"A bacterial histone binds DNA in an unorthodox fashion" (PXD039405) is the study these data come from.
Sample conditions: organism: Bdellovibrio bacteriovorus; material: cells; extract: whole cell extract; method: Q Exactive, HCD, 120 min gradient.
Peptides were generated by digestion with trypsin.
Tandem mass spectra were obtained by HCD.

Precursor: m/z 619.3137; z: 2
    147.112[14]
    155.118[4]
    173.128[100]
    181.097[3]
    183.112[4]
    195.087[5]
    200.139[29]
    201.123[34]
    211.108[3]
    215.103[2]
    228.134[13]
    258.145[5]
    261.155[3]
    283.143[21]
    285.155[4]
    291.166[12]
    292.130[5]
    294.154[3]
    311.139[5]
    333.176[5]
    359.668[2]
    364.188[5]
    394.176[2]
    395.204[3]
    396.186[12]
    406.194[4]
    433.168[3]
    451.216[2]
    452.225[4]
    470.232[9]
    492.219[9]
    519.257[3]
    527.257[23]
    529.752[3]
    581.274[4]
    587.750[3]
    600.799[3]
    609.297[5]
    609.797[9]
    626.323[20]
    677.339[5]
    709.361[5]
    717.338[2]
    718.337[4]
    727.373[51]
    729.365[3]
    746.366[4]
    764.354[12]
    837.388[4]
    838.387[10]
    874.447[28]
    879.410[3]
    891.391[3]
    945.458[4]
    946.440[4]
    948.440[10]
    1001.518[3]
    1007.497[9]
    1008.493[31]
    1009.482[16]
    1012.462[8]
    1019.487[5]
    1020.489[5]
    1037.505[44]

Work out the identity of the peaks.
147.112 = y1, 333.176 = y3, 470.232 = y4, 527.257 = y5, 626.323 = y6, 727.373 = y7, 874.447 = y8, 1037.505 = y9, 519.257 = y9^2, 201.123 = b2, 364.188 = b3, 258.145 = y2-H2O, 452.225 = y4-H2O, 609.297 = y6-NH3, 709.361 = y7-H2O, 1019.487 = y9-H2O, 1020.489 = y9-NH3, 183.112 = b2-H2O, 173.128 = a2, 195.087 = internal GH, 283.143 = internal YF-CO, 294.154 = internal VGH, 311.139 = internal YF, 395.204 = internal TVGH

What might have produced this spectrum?
#1 TVYFTVGHGEK [secure]

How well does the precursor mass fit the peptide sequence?
The calculated m/z is 619.3142, so the error is -0.8 ppm.

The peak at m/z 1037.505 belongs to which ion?
m/z 1037.505 = y9; the last 9 residues (YFTVGHGEK), charge 1+.

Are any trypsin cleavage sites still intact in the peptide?
The peptide contains none.